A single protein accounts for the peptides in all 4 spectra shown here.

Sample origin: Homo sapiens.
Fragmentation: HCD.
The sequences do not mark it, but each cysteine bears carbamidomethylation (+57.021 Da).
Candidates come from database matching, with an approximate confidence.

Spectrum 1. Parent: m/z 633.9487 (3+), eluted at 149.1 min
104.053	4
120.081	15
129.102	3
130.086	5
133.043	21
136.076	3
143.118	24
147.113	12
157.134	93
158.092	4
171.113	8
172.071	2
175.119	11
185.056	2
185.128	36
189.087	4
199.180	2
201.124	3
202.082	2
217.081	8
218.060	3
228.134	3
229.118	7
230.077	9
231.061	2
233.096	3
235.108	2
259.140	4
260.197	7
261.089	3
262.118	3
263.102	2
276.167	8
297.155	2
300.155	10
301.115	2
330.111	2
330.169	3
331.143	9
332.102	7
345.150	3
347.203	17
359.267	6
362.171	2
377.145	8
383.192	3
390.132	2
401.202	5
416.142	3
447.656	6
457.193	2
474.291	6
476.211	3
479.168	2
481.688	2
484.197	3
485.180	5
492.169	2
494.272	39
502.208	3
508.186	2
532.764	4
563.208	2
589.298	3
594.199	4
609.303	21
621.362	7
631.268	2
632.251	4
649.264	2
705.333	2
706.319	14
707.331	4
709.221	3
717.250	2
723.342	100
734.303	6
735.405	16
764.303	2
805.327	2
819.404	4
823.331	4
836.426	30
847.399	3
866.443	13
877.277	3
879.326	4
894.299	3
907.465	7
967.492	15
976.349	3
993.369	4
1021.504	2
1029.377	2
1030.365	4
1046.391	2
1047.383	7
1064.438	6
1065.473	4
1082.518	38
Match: GLCGNFDDNAINDFATR
Estimated confidence: very strong
Other candidates: none found
Labelled peaks:
  120.08 immonium F
  133.04 immonium C(cam)
  143.12 a2
  157.13 internal AI-CO
  158.09 y1-NH3
  171.11 b2
  172.07 internal GN
  175.12 y1
  185.13 internal AI
  202.08 internal DN-CO
  218.06 internal CG
  228.13 internal IN
  230.08 internal DN
  231.06 internal DD
  235.11 internal FD-CO
  259.14 y2-NH3
  262.12 internal NF
  263.10 internal FD
  276.17 y2
  301.12 internal DNA
  331.14 b3
  332.10 internal CGN
  347.20 y3
  362.17 y6^2
  377.15 internal NFD
  416.14 internal DDNA
  479.17 internal CGNF
  484.20 b5-H2O
  485.18 b5-NH3
  492.17 internal NFDD
  494.27 y4
  502.21 b5
  609.30 y5
  631.27 b6-H2O
  632.25 b6-NH3
  705.33 y6-H2O
  706.32 y6-NH3
  723.34 y6
  764.30 b7
  819.40 y7-NH3
  836.43 y7
  879.33 b8
  907.47 y8
  976.35 b9-NH3
  993.37 b9
  1021.50 y9
  1046.39 b10-H2O
  1047.38 b10-NH3

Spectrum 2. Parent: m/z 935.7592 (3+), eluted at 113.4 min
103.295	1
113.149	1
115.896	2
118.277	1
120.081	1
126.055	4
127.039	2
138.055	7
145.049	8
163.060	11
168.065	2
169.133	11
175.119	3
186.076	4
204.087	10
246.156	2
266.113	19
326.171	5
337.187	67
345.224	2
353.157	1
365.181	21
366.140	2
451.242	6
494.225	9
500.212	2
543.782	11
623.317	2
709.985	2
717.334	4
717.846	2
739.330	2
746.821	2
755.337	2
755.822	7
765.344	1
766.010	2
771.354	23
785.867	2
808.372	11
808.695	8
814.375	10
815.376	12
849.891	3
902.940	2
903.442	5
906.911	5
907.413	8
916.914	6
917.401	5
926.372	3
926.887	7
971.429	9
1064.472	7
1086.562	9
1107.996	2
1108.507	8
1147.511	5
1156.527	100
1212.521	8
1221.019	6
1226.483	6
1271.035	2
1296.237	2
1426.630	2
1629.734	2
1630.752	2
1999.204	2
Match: (-17.03)-QGPVEPSWENAGHTMDGGAPTSSPTRR
Estimated confidence: very strong
Other candidates: none found
Labelled peaks:
  175.12 y1
  266.11 b3
  326.17 internal PVE
  337.19 a4
  365.18 b4
  451.24 y8^2
  494.23 b5
  500.21 internal EPSW
  543.78 y11^2
  717.33 y14^2
  785.87 y15^2
  814.38 y16^2
  849.89 y17^2
  906.91 y18^2
  907.41 y18^2 M+1
  971.43 y19^2
  1064.47 y20^2
  1086.56 y11
  1108.00 y21^2
  1147.51 y22-H2O^2
  1156.53 y22^2
  1212.52 y23-NH3^2
  1221.02 y23^2

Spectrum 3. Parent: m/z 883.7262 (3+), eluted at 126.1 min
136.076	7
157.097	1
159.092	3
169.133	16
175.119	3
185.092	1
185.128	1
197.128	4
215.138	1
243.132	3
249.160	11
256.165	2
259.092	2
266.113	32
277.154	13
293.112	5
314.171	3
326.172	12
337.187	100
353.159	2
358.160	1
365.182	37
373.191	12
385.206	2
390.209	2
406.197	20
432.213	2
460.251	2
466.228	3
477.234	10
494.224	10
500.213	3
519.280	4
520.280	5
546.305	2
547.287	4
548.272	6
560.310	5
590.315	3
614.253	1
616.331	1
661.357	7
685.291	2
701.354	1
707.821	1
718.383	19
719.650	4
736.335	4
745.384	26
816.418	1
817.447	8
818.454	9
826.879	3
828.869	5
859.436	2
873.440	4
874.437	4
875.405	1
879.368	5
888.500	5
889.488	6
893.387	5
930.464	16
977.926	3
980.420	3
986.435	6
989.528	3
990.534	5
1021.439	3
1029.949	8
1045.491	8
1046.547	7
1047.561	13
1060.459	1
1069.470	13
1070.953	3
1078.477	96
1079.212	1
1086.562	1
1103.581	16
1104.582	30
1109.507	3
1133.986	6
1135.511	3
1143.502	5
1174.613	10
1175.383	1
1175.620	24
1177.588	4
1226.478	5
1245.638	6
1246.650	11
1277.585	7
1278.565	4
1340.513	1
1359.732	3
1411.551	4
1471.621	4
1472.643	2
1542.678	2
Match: (-17.03)-QGPVEPSWENAGHTMDGGAPTSSPTR
Estimated confidence: very strong
Other candidates: none found
Labelled peaks:
  159.09 immonium W
  175.12 y1
  266.11 b3
  326.17 internal PVE
  337.19 a4
  365.18 b4
  373.19 y7^2
  460.25 y4
  466.23 a5
  494.22 b5
  500.21 internal EPSW
  547.29 y5
  614.25 internal PSWEN
  685.29 internal PSWENA
  707.82 y14^2
  736.34 y15^2
  745.38 y7
  816.42 y8
  828.87 y17^2
  873.44 y9
  874.44 y9 M+1
  893.39 y18^2
  930.46 y10
  977.93 y19-NH3^2
  986.44 y19^2
  1021.44 y20-NH3^2
  1029.95 y20^2
  1045.49 y11
  1069.47 y21-H2O^2
  1078.48 y21^2
  1133.99 y22-H2O^2
  1277.59 y13

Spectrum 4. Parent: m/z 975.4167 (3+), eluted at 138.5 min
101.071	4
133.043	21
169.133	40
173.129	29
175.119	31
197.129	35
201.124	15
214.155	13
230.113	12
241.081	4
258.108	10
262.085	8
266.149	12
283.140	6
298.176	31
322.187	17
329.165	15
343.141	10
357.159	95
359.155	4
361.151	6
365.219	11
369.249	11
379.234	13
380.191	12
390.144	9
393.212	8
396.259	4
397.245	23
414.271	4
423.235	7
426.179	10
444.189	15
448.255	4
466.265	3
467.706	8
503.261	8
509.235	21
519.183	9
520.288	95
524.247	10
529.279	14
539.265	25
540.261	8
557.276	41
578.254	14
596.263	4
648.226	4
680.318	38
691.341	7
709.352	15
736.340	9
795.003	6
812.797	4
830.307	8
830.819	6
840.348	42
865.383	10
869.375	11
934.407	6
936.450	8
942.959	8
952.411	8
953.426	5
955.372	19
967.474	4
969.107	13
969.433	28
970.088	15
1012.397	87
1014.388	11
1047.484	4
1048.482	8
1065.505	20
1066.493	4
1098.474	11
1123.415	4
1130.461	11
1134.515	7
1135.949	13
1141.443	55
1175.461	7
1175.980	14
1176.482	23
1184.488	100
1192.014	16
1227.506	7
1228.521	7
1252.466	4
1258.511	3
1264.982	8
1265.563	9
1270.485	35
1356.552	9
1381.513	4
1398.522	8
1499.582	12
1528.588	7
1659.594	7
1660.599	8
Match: SLPVCPPGQESICTQEEGDCCPTFR
Estimated confidence: very strong
Other candidates: none found
Labelled peaks:
  101.07 immonium Q
  133.04 immonium C(cam)
  169.13 internal PV-CO
  173.13 a2
  175.12 y1
  197.13 internal PV
  201.12 b2
  230.11 internal TQ
  258.11 internal QE
  262.09 internal CT
  283.14 internal PGQ
  298.18 b3
  322.19 y2
  343.14 internal SIC-H2O
  357.16 internal PVC
  359.16 internal TQE
  361.15 internal SIC
  369.25 a4
  379.23 b4-H2O
  380.19 internal PPGQ
  390.14 internal CTQ
  397.25 b4
  423.24 y3
  503.26 y4-NH3
  509.24 internal PPGQE
  519.18 internal CTQE
  520.29 y4
  529.28 a5
  539.27 b5-H2O
  557.28 b5
  596.26 internal PPGQES
  680.32 y5
  830.31 y13^2
  840.35 y6
  955.37 y7
  1012.40 y8
  1047.48 b10-H2O
  1048.48 b10-NH3
  1065.51 b10
  1134.52 b11-H2O
  1135.95 y19^2
  1141.44 y9
  1175.98 y20-NH3^2
  1176.48 y20-NH3^2 M+1
  1184.49 y20^2
  1252.47 y10-H2O
  1270.49 y10
  1381.51 y11-NH3
  1499.58 y12

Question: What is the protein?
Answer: Mucin-5B (MUC5B, Q9HC84).